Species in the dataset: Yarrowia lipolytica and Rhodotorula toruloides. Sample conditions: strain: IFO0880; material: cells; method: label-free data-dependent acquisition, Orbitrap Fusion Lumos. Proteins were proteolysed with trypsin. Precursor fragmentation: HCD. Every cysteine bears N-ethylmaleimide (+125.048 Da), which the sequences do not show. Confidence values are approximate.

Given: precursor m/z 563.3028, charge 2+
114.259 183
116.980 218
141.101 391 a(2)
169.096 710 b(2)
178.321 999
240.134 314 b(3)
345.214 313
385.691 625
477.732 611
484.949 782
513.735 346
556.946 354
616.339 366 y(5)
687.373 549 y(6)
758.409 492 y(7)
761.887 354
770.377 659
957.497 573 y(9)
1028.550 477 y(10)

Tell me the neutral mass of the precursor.
With 1.00728 as the proton mass, (m/z − 1.00728) × 2 = 1124.591 Da.

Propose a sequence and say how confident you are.
  PAAQAAQAELR (prob. 0.99)

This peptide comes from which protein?
BY PROTMAP: gi|342319447|gb|EGU11395.1| DEAH box polypeptide 36 [Rhodotorula glutinis ATCC 204091] (FGENESH: predicted gene_13.27, A0A0K3CT09, Rhodotorula toruloides), residues 463 to 473 (not unique: other genes encoding it, 2).

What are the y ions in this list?
y5, y6, y7, y9 and y10.